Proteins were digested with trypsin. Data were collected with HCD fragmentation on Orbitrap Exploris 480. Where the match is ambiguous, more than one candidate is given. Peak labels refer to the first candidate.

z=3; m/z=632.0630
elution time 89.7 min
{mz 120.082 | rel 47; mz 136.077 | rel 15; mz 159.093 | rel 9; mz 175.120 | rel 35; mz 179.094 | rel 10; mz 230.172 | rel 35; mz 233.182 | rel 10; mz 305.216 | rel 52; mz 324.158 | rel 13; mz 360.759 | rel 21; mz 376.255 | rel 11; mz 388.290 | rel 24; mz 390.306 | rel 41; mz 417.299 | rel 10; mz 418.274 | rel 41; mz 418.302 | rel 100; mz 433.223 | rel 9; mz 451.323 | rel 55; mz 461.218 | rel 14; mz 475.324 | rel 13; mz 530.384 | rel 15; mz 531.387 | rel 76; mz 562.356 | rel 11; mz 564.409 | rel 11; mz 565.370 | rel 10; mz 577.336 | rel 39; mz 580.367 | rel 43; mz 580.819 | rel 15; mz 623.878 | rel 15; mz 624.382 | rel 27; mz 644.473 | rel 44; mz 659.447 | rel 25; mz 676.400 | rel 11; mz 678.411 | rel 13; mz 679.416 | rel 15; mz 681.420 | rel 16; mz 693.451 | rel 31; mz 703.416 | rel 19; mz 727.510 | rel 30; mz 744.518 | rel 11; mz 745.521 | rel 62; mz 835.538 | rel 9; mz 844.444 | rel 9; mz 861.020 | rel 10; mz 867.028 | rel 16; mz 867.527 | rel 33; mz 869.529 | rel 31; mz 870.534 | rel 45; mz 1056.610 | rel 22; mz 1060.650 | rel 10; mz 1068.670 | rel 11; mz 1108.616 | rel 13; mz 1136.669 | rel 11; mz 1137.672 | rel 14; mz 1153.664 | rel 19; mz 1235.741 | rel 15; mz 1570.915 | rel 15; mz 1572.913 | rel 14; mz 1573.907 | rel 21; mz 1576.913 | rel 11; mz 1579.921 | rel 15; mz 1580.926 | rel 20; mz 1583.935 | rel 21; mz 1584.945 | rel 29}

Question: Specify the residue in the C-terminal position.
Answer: K (lysine).

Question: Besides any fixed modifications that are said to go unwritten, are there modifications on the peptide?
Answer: Yes, it has a TMTpro tag on the N-terminus and a TMTpro tag on K11.

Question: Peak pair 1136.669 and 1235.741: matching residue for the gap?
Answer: The gap equals 99.072 and corresponds to valine (V), which has a residue mass of 99.068.

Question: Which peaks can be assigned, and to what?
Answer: 451.323 = y1 +K(+304.21), 564.409 = y2 +L, 360.759 = y3(2+) +R, 835.538 = y4 +D, 418.274 = y4(2+), 1136.669 = y7 +SVD, 1235.741 = y8 +V, 418.302 = b1 +(+304.21)-L, 531.387 = b2 +L, 659.447 = b3 +Q, 390.306 = a1, 305.216 = whole tag, 1137.672 = y7 13C

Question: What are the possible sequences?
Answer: {"(+304.21)-LLQVSVDDRLK(+304.21)": "99%"}

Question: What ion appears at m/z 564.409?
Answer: At m/z 564.409 the ion is y2, which denotes the last 2 residues (LK), charge 1+.

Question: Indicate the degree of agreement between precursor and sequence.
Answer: The error is +6.7 ppm, given a calculated m/z of 632.0588.

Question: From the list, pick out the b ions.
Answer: b1, b2 and b3.